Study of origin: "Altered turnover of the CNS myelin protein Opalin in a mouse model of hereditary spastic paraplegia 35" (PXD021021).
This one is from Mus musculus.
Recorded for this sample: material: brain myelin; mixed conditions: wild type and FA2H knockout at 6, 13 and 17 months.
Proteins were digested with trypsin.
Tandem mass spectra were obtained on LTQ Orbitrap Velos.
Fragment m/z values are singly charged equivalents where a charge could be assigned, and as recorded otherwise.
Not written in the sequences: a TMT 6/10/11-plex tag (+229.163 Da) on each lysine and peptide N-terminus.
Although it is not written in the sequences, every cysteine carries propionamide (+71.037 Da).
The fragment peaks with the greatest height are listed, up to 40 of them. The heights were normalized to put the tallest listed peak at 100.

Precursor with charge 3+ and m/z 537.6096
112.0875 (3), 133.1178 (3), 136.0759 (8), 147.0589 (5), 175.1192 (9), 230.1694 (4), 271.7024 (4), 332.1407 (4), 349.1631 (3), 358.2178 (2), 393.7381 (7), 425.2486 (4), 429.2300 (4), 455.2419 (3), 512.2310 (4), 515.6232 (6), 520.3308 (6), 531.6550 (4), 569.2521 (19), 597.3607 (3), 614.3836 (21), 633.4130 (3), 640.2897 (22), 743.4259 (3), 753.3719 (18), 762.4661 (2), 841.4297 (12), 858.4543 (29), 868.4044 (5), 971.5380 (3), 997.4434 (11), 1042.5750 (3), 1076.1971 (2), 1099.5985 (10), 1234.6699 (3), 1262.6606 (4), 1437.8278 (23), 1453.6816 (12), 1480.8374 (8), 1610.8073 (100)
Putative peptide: RLDEDLAGYCR (99%)
Precursor mass error: -1.0 ppm; Bonds covered: 8 of 10; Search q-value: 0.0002
Ion assignments: 112.0875 immonium R-NH3 | 136.0759 immonium Y | 175.1192 y1 | 230.1694 whole tag | 332.1407 y2-NH3 | 349.1631 y2 | 512.2310 y3 | 569.2521 y4 | 597.3607 b3-NH3 | 614.3836 b3 | 640.2897 y5 | 743.4259 b4 | 753.3719 y6 | 841.4297 b5-NH3 | 858.4543 b5 | 868.4044 y7 | 971.5380 b6 | 997.4434 y8 | 1042.5750 b7 | 1099.5985 b8 | 1234.6699 a9 | 1262.6606 b9